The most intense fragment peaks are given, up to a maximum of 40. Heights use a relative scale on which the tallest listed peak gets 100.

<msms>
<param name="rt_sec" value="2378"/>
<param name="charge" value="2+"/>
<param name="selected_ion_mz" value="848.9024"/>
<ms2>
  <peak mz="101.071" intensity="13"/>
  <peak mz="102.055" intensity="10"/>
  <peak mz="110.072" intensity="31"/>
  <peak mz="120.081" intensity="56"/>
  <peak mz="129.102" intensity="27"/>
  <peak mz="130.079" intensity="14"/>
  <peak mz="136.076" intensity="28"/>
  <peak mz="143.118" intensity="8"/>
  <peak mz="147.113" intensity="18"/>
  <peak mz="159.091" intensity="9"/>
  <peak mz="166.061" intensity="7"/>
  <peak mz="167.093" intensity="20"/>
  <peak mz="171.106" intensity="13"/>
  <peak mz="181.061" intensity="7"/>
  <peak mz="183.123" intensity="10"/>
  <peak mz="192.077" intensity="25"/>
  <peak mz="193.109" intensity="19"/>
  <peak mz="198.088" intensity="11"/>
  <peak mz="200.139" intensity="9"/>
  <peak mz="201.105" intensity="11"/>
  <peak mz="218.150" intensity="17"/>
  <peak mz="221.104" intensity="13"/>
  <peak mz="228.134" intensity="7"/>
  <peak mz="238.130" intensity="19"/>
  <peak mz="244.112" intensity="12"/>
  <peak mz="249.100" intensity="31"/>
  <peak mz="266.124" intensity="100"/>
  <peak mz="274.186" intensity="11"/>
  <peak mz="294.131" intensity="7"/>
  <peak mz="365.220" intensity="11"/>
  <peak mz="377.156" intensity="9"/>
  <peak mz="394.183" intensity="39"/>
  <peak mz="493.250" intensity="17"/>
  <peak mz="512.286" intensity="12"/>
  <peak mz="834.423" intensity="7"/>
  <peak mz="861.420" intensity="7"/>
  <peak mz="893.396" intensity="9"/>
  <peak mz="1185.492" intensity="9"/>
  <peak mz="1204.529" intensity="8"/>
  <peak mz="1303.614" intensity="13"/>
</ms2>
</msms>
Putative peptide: AH[+57.0215]QVVEDGYEFFAK [40%] or [+57.0215]-AHQVVEDGYEFFAK [35%]
Same sequence; the site is what is uncertain.
Measured neutral mass: 1695.790 Da
Explained peaks, taking the likeliest candidate: immonium Q at 101.071, immonium E at 102.055, immonium H at 110.072, immonium F at 120.081, y_1-H2O+ at 129.102, immonium Y at 136.076, y_1+ at 147.113, y_2-H2O+ at 200.139, y_2+ at 218.150, internal QV at 228.134, a_2+ at 238.130, b_2+ at 266.124, y_3+ at 365.220, b_3-NH3+ at 377.156, b_3+ at 394.183, b_4+ at 493.250, y_4+ at 512.286, y_7+ at 861.420, y_11+ at 1303.614

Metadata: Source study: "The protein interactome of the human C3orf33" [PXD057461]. Sample origin: Homo sapiens. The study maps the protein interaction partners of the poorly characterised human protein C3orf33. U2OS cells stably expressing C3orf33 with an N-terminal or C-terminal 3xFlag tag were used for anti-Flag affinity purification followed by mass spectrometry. Recorded for this sample: strain: U2OS; material: cells; genotype: stable expression of 3xFlag-tagged C3orf33; treatment: anti-Flag affinity purification; medium: DMEM high glucose with 10% FBS; extract: anti-Flag bead eluate (3xFlag peptide competition). The proteins underwent trypsin digestion. The mass spectrometer used for acquisition was Q Exactive.